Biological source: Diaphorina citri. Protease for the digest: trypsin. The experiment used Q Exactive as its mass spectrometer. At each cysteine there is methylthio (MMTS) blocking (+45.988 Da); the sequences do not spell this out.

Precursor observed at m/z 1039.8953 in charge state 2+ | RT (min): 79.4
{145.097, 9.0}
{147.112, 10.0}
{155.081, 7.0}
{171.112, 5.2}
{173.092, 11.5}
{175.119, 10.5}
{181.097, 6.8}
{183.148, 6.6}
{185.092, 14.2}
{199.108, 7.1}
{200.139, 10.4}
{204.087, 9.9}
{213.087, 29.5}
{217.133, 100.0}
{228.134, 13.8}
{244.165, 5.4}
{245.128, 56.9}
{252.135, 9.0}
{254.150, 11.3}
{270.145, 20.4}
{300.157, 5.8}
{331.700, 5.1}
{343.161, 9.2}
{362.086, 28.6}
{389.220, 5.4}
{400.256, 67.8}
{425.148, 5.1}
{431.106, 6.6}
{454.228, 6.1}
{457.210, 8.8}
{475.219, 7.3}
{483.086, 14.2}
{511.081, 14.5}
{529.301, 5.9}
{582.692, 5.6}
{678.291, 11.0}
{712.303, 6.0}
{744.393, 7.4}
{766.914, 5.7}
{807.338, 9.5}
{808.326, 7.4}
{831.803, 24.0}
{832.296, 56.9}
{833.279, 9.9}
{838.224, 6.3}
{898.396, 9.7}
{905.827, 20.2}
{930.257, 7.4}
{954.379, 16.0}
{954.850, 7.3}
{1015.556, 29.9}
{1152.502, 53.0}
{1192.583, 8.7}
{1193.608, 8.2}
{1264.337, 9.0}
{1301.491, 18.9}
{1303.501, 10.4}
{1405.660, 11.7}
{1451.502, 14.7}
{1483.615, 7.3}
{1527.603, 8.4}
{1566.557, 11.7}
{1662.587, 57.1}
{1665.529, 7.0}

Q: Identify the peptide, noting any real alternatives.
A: TAPFPDCCPTFECEPGVK
How sure: high, 99%
Runners-up: none

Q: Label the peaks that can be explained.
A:
m/z 145.097: a2
m/z 147.112: y1
m/z 155.081: b2-18
m/z 173.092: b2
m/z 252.135: b3-18
m/z 254.150: internal PGV
m/z 270.145: b3
m/z 362.086: internal PDC
m/z 400.256: y4
m/z 457.210: internal PFPD
m/z 475.219: internal PTFE
m/z 511.081: internal PDCC
m/z 529.301: y5
m/z 678.291: y6
m/z 807.338: y7
m/z 831.803: y14(2+)
m/z 1152.502: y10
m/z 1301.491: y11
m/z 1662.587: y14

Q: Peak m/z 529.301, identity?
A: Ion: y5. m/z: 529.301. Corresponds to the last 5 residues (EPGVK), charge 1+.

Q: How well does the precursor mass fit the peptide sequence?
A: Using the theoretical m/z of 1039.8966, one obtains an error of -1.2 ppm.

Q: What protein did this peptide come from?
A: Uncharacterized protein LOC103507240 (LOC103507240, A0A1S3CXQ3), residues 106 to 123.